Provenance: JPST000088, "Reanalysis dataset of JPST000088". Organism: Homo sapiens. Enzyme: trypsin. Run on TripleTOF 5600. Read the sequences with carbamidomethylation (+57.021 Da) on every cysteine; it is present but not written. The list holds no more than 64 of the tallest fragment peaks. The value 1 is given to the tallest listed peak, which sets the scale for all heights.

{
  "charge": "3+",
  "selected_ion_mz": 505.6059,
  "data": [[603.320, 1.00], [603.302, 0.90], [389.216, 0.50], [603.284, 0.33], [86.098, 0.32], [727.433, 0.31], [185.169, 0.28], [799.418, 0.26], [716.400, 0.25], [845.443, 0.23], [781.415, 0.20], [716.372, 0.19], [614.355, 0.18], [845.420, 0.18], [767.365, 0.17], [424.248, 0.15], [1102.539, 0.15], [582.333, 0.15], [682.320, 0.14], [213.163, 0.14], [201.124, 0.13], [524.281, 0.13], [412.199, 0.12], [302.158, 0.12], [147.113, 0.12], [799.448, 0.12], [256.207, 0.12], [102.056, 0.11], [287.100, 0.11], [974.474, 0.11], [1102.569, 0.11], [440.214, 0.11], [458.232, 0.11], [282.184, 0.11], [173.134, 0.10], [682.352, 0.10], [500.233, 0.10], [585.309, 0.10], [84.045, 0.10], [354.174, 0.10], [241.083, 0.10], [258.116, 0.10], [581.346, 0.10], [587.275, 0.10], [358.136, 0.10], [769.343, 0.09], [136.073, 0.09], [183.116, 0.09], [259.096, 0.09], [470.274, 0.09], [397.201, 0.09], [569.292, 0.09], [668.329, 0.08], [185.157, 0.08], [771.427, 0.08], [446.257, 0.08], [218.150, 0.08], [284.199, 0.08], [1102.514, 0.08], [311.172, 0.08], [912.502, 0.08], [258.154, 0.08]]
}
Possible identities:
* LVSIGAEEIVDGNAK [0.99]
Modifications: none
Calculated mass: 1513.7988 Da
Precursor mass error: -1.9 ppm
Explained intensity: 42%
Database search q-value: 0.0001
Fragment matches: 147.113: y1; 218.150: y2; 389.216: y4; 603.302: y6; 302.158: y6(2+); 716.400: y7; 845.443: y8; 974.474: y9; 1102.539: y11; 213.163: b2; 799.418: b8; 912.502: b9; 201.124: y2-17; 585.309: y6-18; 282.184: b3-18; 781.415: b8-18; 771.427: a8; 287.100: DGN internal; 358.136: DGNA internal; 84.045: immonium E-18; 86.098: immonium L/I; 102.056: immonium E